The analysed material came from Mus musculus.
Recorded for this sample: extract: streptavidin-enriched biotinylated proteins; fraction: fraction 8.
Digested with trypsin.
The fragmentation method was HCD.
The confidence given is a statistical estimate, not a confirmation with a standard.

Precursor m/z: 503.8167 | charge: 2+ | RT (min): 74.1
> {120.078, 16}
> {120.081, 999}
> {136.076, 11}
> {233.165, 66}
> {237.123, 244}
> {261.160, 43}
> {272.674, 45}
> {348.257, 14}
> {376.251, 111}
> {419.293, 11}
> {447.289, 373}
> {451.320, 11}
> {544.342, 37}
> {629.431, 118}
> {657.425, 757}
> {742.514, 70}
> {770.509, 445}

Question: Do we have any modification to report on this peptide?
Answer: Affirmative: a TMTpro tag on the N-terminus.

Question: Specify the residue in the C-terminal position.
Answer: That is alanine (A).

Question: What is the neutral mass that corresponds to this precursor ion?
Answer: 1005.619 Da, i.e. (m/z − 1.00728) × 2.

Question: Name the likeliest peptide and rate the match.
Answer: [TMTpro]-AAPILFA
Conf.: very strong, 98%

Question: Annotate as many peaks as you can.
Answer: 237.12 (y2), 376.25 (b1), 447.29 (b2), 544.34 (b3), 657.43 (b4), 770.51 (b5), 348.26 (a1), 419.29 (a2), 629.43 (a4), 742.51 (a5), 233.17 (int(LF-CO)), 261.16 (int(LF)), 120.08 (immonium F)